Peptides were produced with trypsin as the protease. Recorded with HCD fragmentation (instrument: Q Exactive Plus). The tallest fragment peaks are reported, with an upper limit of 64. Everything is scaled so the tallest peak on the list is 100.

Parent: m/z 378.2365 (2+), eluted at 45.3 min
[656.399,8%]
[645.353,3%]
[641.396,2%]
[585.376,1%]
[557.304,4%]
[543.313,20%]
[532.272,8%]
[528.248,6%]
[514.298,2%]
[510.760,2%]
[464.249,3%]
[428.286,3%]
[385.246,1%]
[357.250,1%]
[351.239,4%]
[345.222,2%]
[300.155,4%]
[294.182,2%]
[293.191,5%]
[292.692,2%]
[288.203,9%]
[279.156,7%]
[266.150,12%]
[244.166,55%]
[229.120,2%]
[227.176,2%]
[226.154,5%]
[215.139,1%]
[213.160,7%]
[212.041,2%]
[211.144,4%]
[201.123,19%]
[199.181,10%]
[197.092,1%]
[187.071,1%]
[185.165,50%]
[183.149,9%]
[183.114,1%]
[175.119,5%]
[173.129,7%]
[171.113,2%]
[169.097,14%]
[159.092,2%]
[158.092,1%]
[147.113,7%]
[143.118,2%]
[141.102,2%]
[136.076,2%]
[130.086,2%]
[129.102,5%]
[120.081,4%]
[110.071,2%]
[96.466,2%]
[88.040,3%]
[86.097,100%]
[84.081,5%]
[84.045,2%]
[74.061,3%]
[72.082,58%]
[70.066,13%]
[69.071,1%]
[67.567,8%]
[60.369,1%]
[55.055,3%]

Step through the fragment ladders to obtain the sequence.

A neutral mass of 754.458 Da follows from the precursor at m/z 378.2365 with charge 2+.

Series: y; read from: C-terminus; start: water plus a proton (19.018):
y1 147.113: +128.095 = K
y2 244.166: +97.053 = P
y3 357.250: +113.084 = L/I
y4 428.286: +71.036 = A
y5 543.313: +115.027 = D
y6 656.399: +113.086 = L/I
Last y ion to MH+: 99.07 = V

Match = VIDAIPK, mass (calc.) = 754.459 Da. Telling L from I takes more than these masses.

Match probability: 99%
What each peak is:
y1: 147.113
y2: 244.166
y3: 357.250
y4: 428.286
y5: 543.313
y6: 656.399
b2: 213.160
y1-H2O: 129.102
y1-NH3: 130.086
y2-H2O: 226.154
a2: 185.165
internal-IP-CO: 183.149
internal-DA: 187.071
internal-ID-CO: 201.123
internal-IP: 211.144
internal-ID: 229.120
internal-IDA: 300.155
P immonium: 70.066
V immonium: 72.082
K-NH3 immonium: 84.081
L/I immonium: 86.097
D immonium: 88.040